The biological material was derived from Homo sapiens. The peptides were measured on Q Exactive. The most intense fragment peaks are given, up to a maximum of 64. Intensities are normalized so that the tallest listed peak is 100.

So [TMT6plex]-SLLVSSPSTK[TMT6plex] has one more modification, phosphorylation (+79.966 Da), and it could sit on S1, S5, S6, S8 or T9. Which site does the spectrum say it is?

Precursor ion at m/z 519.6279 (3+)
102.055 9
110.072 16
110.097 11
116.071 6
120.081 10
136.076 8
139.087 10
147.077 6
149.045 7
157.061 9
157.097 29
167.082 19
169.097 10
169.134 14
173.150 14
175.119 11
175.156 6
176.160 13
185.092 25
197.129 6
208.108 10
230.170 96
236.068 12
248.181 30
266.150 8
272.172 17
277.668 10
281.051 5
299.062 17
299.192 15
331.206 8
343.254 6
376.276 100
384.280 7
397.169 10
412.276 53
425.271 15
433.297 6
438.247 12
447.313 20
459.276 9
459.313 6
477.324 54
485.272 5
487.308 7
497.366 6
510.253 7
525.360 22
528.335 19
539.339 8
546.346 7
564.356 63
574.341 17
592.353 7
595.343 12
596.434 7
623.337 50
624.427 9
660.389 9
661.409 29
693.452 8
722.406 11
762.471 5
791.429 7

A fit to b1 at 397.169, b3 at 623.337 and b4 at 722.406 is obtained with S1 and not with S5. A modification at S1 accounts for b1 at 397.169, b3 at 623.337 and b4 at 722.406, whereas one at S6 does not. S1 accounts for y3 at 564.356, b3 at 623.337 and y4 at 661.409, which S8 cannot do. The site turns out to be S1: [TMT6plex]-S[Phospho]LLVSSPSTK[TMT6plex].

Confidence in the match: confident
Peak identities: 376.276 (y1), 477.324 (y2), 564.356 (y3), 661.409 (y4), 331.206 (y4(2+)), 397.169 (b1), 510.253 (b2), 623.337 (b3), 722.406 (b4), 459.313 (y2-H2O), 546.346 (y3-H2O), 412.276 (b2-H3PO4), 525.360 (b3-H3PO4), 624.427 (b4-H3PO4), 791.429 (b5-H2O), 595.343 (a3), 157.097 (internal-SP-CO), 167.082 (internal-SP-H2O), 185.092 (internal-SP), 230.170 (cleaved tag)